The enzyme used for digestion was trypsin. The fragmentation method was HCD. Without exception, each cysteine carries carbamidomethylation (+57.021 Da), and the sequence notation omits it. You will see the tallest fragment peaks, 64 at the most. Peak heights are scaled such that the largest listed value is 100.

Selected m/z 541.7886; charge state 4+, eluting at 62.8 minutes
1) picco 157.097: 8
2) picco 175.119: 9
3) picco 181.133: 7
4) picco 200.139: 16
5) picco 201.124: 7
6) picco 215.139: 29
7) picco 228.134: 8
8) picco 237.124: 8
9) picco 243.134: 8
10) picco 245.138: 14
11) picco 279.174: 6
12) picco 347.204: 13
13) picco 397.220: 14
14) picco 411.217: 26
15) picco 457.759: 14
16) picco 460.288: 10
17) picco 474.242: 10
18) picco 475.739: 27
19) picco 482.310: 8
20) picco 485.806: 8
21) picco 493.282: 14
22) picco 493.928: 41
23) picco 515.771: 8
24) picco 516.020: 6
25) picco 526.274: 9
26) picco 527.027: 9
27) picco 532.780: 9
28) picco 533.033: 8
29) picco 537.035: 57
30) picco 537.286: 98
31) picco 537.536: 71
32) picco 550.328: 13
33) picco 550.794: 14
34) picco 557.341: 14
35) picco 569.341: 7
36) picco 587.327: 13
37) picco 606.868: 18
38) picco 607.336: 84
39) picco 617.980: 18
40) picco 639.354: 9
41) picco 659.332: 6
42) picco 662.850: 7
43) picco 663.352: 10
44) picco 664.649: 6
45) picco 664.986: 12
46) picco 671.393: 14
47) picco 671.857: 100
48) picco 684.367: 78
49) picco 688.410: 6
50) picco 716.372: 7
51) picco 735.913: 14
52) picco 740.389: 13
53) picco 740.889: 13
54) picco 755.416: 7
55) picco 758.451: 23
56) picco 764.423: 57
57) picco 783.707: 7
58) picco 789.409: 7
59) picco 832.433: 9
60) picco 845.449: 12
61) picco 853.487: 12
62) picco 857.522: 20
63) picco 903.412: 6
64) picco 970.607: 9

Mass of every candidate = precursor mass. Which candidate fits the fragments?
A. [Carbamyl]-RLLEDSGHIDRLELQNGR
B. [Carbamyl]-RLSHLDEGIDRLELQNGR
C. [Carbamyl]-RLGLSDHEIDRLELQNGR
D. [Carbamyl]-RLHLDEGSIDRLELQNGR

C fits best.

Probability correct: 99%
Explained peaks:
175.119	y1 +R
474.242	y4 +QNG
587.327	y5 +L
716.372	y6 +E
493.282	y8^2+ +RL
550.794	y9^2+ +D
607.336	y10^2+ +I
671.857	y11^2+ +E
740.389	y12^2+ +H
493.928	y12^3+
617.980	y16^3+
532.780	b9^2+
789.409	b13^2+
662.850	y11-H2O^2+
663.352	y11-NH3^2+
659.332	b11-H2O^2+
537.286	p-H2O^4+
537.536	p-NH3^4+
201.124	LS internal
215.139	EI-CO internal
243.134	EI internal
740.889	y12^2+ M+1